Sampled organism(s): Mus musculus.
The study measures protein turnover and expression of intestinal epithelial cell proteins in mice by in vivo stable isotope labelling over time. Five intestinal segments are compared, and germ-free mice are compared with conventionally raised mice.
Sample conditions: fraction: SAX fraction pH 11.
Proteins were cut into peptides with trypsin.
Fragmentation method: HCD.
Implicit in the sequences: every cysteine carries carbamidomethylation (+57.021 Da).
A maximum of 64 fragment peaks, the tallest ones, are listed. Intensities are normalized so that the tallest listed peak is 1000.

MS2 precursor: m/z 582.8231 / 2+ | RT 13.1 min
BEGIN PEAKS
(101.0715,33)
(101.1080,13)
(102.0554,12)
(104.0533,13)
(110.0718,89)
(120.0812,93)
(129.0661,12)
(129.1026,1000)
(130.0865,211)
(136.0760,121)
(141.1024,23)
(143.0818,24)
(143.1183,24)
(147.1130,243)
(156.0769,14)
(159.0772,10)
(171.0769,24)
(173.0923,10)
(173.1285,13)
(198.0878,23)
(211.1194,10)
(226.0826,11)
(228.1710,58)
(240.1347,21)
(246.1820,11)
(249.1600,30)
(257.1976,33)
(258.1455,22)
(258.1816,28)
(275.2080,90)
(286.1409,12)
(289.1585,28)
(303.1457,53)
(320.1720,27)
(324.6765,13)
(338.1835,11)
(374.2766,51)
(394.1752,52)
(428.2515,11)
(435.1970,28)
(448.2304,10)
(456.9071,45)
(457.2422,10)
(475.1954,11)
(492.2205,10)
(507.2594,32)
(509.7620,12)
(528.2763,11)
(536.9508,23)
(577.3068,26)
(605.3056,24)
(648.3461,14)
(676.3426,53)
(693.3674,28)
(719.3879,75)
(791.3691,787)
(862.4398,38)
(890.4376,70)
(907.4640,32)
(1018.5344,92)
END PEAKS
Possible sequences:
* YRDGIADVKK	0.99
Calculated mass: 1163.6299 Da
Precursor error: +1.5 ppm
Intensity explained: 77%
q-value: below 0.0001
Protein: Protein SGT1 homolog (Sugt1, Q9CX34)
Taxon: Mus musculus
Observed mass: 1163.632 Da
Order not shown by the fragments: Y1-R2
Annotated peaks:
m/z 101.1080: Imm-K
m/z 129.1026: y1-H2O
m/z 130.0865: y1-NH3
m/z 136.0760: Imm-Y
m/z 147.1130: y1
m/z 228.1710: internal-VK
m/z 257.1976: y2-H2O
m/z 258.1816: y2-NH3
m/z 275.2080: y2
m/z 286.1409: internal-DGI
m/z 303.1457: b2-NH3
m/z 320.1720: b2
m/z 374.2766: y3
m/z 435.1970: b3
m/z 475.1954: b4-NH3
m/z 492.2205: b4
m/z 577.3068: a5
m/z 605.3056: b5
m/z 648.3461: a6
m/z 676.3426: b6
m/z 791.3691: b7
m/z 862.4398: a8
m/z 890.4376: b8
m/z 1018.5344: b9